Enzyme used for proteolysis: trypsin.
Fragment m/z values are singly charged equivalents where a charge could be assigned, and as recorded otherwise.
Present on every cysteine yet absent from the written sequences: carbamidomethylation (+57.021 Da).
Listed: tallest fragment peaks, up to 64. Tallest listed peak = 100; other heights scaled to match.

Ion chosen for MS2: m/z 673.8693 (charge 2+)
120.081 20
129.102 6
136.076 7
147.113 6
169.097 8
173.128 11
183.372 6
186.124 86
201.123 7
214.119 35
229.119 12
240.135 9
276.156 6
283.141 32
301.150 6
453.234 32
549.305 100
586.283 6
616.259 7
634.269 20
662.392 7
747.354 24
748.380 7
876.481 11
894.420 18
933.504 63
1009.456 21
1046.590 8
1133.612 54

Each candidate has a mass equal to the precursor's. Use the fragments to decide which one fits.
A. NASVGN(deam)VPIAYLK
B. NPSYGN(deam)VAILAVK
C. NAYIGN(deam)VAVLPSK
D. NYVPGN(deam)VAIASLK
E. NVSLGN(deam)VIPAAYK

Option E.

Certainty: near certain
Peak identities:
129.102  y1-H2O
136.076  imm(Y)
147.113  y1
169.097  internal PA
173.128  internal SL-CO
186.124  a2
201.123  internal SL
214.119  b2
240.135  internal PAA
283.141  b3-H2O
301.150  b3
549.305  y5
586.283  b6
662.392  y6
876.481  y8
933.504  y9
1046.590  y10
1133.612  y11